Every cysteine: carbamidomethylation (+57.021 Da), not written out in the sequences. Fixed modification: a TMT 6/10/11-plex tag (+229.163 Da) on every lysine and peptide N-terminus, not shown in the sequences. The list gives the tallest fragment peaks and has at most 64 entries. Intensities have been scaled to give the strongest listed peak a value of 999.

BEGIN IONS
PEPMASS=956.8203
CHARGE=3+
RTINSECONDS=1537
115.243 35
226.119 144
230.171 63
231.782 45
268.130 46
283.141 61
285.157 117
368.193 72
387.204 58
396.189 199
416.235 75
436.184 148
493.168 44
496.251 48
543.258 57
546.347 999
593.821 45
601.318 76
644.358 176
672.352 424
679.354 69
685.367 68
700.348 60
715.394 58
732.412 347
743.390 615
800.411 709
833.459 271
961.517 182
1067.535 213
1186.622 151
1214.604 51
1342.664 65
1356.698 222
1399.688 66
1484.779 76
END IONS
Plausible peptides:
1) GEQGAAGPP(+15.99)GFQGLP(+15.99)GPQGATGEP(+15.99)GK - moderate
Peak identities:
226.119: PQ internal
230.171: cleaved tag
268.130: GPP(+15.99) internal
283.141: GPQ internal
396.189: P(+15.99)GPQ internal
416.235: b(2)+
543.258: PP(+15.99)GFQ internal
546.347: y(3)+
593.821: y(10)++
601.318: b(4)+
644.358: a(5)+
672.352: b(5)+
715.394: a(6)+
732.412: y(5)+
743.390: b(6)+
800.411: b(7)+
833.459: y(6)+
961.517: y(8)+
1067.535: b(10)+
1186.622: y(10)+
1214.604: b(11)+
1342.664: b(12)+
1356.698: y(12)+
1399.688: b(13)+

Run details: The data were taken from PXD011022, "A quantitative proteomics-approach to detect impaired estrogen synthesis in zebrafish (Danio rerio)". The sample was prepared from Danio rerio. The protease here was trypsin. MS/MS acquired on Q Exactive.